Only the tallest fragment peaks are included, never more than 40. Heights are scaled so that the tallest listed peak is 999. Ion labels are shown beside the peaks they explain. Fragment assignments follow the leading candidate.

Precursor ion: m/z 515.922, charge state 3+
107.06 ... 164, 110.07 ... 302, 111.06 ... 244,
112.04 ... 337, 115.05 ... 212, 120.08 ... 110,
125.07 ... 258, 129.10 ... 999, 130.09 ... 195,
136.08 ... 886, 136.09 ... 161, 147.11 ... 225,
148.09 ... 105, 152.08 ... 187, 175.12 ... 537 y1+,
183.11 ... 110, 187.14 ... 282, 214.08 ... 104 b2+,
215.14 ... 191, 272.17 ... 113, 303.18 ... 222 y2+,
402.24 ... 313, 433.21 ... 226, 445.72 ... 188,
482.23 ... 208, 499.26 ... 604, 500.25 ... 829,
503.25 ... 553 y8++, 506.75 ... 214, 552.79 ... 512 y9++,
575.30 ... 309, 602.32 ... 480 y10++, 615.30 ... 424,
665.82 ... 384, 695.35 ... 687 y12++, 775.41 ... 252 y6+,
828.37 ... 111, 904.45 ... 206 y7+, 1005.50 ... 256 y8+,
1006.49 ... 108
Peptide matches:
1. (+42.01)-NGEVVTESQKEQR, likely
Precursor neutral mass: 1544.744 Da

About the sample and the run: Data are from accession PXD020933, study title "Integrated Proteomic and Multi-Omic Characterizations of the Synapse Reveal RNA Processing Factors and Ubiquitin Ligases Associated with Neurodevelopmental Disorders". Organisms in this study: Homo sapiens and Mus musculus. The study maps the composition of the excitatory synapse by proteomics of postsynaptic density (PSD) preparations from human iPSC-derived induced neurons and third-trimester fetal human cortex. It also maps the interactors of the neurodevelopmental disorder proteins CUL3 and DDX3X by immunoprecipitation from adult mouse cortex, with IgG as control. The sample: strain: hiPSC-derived induced neurons; material: induced neurons; time: 3 weeks; extract: postsynaptic density fraction. Proteolysis was carried out with trypsin. Precursors were fragmented using HCD; instrument: Q Exactive.